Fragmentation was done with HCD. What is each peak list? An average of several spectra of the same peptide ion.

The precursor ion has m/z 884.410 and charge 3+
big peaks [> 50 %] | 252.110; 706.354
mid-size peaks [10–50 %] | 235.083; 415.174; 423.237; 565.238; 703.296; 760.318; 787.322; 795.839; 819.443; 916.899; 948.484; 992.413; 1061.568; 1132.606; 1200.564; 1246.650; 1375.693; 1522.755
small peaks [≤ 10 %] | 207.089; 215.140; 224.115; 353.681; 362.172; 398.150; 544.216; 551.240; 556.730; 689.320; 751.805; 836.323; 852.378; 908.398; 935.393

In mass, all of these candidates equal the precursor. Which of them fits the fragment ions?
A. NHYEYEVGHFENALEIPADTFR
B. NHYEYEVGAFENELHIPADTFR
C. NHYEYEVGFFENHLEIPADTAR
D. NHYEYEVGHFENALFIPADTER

Selected: A, NHYEYEVGHFENALEIPADTFR. b and y ions matched to peaks: 23 for A, 12 for B, 7 for C and 18 for D.

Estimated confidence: almost certain
Fragment matches: 224.115 (a2); 235.083 (b2-NH3); 252.110 (b2); 353.681 (y6++); 398.150 (b3-NH3); 415.174 (b3); 423.237 (y3); 544.216 (b4); 556.730 (b9-NH3++); 565.238 (b9++); 689.320 (y6-NH3); 703.296 (b11++); 706.354 (y6); 751.805 (b12-NH3++); 760.318 (b12++); 787.322 (b13-NH3++); 795.839 (b13++); 819.443 (y7); 836.323 (b6); 852.378 (b14++); 916.899 (b15++); 935.393 (b7); 948.484 (y8); 992.413 (b8); 1061.568 (y9); 1132.606 (y10); 1200.564 (y20++); 1246.650 (y11); 1375.693 (y12); 1522.755 (y13)